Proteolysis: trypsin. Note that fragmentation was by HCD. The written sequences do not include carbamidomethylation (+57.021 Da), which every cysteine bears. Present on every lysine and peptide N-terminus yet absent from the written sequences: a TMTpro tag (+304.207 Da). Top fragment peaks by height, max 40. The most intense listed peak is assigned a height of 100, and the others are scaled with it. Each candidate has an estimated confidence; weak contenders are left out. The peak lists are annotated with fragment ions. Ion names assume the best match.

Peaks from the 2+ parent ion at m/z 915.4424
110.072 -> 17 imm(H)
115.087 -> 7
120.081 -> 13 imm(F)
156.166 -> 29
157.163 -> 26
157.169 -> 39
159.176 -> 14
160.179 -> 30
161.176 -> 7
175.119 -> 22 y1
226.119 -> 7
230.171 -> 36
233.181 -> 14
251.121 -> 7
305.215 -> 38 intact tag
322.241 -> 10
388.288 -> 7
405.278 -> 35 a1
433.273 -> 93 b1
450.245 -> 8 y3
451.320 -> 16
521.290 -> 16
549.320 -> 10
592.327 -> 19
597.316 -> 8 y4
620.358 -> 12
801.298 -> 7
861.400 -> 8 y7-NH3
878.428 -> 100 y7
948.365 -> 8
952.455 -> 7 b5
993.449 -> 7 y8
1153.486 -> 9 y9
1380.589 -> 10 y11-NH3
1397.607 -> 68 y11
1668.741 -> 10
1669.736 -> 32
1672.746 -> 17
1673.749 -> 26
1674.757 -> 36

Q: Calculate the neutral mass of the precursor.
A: Using (m/z − 1.00728) × 2, the mass is 1828.870 Da.

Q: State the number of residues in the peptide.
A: Residues: 12.

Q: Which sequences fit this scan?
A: QPFCDGSHFFQR
Match probability: 0.99

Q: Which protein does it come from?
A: CDGSH iron-sulfur domain-containing protein 3, mitochondrial (CISD3, P0C7P0, Homo sapiens), residues 68 to 79.

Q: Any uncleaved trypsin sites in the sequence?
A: No site was missed.